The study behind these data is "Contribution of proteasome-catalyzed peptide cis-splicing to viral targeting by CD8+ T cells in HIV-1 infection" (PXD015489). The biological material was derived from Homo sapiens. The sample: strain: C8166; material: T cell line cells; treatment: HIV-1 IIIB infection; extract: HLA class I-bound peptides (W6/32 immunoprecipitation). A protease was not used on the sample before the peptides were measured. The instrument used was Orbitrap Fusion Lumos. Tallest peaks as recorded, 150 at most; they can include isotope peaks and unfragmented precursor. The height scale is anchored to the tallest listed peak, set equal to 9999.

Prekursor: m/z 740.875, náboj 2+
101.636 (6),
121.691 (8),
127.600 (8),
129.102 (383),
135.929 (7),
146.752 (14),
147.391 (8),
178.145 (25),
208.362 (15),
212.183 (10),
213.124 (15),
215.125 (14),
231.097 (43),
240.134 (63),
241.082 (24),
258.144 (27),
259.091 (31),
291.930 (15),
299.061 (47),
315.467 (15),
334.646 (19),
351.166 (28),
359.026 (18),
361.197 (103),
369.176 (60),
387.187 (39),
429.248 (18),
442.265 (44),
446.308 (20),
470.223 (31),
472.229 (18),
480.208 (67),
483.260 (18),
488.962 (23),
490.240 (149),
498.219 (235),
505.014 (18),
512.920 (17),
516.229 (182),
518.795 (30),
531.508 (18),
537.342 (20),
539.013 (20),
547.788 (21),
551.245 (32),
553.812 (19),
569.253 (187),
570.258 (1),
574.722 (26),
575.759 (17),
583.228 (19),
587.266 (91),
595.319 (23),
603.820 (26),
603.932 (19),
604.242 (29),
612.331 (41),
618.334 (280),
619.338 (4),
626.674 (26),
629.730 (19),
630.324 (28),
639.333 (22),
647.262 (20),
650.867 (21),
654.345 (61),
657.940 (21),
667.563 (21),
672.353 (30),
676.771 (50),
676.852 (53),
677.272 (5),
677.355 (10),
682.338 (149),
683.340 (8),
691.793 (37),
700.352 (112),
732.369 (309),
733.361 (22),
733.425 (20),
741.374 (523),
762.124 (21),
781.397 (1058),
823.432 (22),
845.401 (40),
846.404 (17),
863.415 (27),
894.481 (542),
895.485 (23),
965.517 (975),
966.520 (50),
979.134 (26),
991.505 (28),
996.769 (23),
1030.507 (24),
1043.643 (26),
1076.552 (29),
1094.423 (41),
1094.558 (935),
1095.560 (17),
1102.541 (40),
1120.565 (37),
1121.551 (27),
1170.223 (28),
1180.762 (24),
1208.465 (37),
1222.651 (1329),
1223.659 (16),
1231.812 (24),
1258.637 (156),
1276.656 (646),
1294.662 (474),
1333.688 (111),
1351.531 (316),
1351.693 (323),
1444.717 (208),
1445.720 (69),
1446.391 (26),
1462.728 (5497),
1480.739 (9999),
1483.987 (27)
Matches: {"EEKEAIYKERW": "confident"}
PTMs: none
Formula: C67H101N17O21
Share of listed intensity explained: 66%
Bonds covered: 10 of 10
Source protein: ATP-dependent DNA/RNA helicase DHX36 (DHX36, Q9H2U1)
Residues: 433-443
Observed mass: 1479.735 Da
Fragment matches: 231.097: a_2; 241.082: b_2-18; 259.091: b_2; 361.197: y_2; 369.176: b_3-18; 387.187: b_3; 442.265: internal KEAI; 472.229: y_3-18; 483.260: y_7^2+; 490.240: y_3; 498.219: b_4-18; 516.229: b_4; 547.788: y_8^2+; 569.253: b_5-18; 570.258: b_5-18 iso1; 587.266: b_5; 618.334: y_4; 619.338: y_4 iso1; 672.353: a_6; 682.338: b_6-18; 683.340: b_6-18 iso1; 700.352: b_6; 781.397: y_5; 845.401: b_7-18; 846.404: b_7-18 iso1; 863.415: b_7; 894.481: y_6; 895.485: y_6 iso1; 965.517: y_7; 966.520: y_7 iso1; 991.505: b_8; 1076.552: y_8-18; 1094.558: y_8; 1095.560: y_8 iso1; 1102.541: b_9-18; 1222.651: y_9; 1223.659: y_9 iso1; 1258.637: b_10-18; 1276.656: b_10; 1333.688: y_10-18; 1351.693: y_10; 1480.739: parent